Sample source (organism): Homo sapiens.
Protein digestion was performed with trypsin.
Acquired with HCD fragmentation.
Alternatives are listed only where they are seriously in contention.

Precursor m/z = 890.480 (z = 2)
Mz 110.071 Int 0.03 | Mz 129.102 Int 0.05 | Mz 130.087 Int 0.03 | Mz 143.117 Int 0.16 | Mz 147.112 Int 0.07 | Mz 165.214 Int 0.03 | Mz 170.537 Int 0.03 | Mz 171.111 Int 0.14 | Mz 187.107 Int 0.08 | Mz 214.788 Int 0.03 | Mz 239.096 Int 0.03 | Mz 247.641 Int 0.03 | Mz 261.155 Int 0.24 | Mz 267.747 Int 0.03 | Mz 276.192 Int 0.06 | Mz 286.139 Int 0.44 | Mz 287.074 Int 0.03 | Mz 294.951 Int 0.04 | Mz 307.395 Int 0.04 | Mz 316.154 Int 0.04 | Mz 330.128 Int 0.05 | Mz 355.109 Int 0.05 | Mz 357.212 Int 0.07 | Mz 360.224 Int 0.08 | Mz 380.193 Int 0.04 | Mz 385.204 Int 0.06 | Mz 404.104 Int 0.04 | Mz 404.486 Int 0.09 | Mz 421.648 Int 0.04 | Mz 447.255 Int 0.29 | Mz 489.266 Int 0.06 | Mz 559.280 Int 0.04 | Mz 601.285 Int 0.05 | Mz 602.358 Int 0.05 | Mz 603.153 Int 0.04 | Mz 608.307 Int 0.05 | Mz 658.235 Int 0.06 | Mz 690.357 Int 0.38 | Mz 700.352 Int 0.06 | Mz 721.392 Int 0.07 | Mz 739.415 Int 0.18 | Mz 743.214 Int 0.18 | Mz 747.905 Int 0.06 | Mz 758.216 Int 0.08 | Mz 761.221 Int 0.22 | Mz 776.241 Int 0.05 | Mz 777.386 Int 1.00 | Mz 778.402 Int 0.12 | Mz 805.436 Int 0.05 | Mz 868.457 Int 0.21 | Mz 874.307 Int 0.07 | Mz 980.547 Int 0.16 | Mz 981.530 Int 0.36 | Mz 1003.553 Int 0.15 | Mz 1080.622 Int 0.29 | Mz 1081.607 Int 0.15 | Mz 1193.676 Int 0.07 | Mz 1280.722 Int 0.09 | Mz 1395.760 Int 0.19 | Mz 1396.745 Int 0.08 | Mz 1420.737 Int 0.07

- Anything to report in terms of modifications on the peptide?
  Yes, it has deamidation on Q13.

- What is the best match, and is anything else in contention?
  GLDVDSLVIEHIQ[Deamidated]VNK (prob. 0.90)

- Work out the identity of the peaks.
  286.14 b3+ | 981.53 y8+ | 1080.62 y9+ | 261.16 y2+ | 868.46 y7+ | 1395.76 y12+ | 739.42 y6+ | 143.12 a2+ | 171.11 b2+ | 1280.72 y11+ | 360.22 y3+ | 1420.74 b13+ | 1193.68 y10+ | 147.11 y1+ | 357.21 a4+ | 747.91 y13++ | 700.35 b7+ | 489.27 y4+ | 385.20 b4+ | 330.13 int DVD | 129.10 y1-H2O+ | 805.44 y14++ | 602.36 y5+ | 380.19 int IEH | 110.07 immonium H | 130.09 y1-NH3+

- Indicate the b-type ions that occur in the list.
  b2, b3, b4, b7 and b13.

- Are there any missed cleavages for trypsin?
  Zero missed sites.

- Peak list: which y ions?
  y1, y2, y3, y4, y5, y6, y7, y8, y9, y10, y11, y12, y13 and y14.

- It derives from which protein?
  Large ribosomal subunit protein uL22 (RPL17, P18621), residues 106 to 121.